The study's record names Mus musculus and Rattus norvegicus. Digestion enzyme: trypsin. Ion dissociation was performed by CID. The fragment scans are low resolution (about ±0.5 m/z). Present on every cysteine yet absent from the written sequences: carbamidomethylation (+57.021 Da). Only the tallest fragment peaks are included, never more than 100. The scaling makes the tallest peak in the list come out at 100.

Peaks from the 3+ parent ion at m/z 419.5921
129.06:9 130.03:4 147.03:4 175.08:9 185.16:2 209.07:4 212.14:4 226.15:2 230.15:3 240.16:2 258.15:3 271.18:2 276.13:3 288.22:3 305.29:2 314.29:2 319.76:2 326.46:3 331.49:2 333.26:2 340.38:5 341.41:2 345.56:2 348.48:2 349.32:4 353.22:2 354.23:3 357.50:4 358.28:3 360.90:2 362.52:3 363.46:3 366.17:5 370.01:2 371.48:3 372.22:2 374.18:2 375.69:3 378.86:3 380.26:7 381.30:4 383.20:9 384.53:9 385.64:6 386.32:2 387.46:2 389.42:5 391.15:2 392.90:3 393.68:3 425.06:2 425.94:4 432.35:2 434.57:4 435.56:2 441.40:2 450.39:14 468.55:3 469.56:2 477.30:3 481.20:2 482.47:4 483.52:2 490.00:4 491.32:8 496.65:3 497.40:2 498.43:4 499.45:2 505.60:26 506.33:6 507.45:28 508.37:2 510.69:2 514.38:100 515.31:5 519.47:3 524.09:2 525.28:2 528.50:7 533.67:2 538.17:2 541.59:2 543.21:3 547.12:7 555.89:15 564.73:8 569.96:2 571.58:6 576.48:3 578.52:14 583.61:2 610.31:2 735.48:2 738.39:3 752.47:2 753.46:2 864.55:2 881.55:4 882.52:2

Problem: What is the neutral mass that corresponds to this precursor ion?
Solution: That works out to 1255.754 Da: (m/z − 1.00728) × 3.

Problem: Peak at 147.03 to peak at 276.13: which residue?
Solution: The match is glutamate (E): gap 129.10, residue mass 129.04.

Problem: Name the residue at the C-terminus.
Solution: Lysine (K).

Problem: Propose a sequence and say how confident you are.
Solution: TKQLRQLLEK
Match probability: 0.99

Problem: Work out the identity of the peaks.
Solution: y1-H2O (129.06), y1 (147.03), b2 (230.15), y2 (276.13), y7^2 (450.39), y8-H2O^2 (505.60), y8^2 (514.38), b9^2 (555.89), y9^2 (578.52)

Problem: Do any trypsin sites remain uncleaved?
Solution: Cleavage did not occur after K2 and R5; the total is 2.

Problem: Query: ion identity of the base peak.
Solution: The peak at m/z 514.38 belongs to y8^2, i.e. the last 8 residues (QLRQLLEK), charge 2+.

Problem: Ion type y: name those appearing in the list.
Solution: y1, y2, y7, y8 and y9.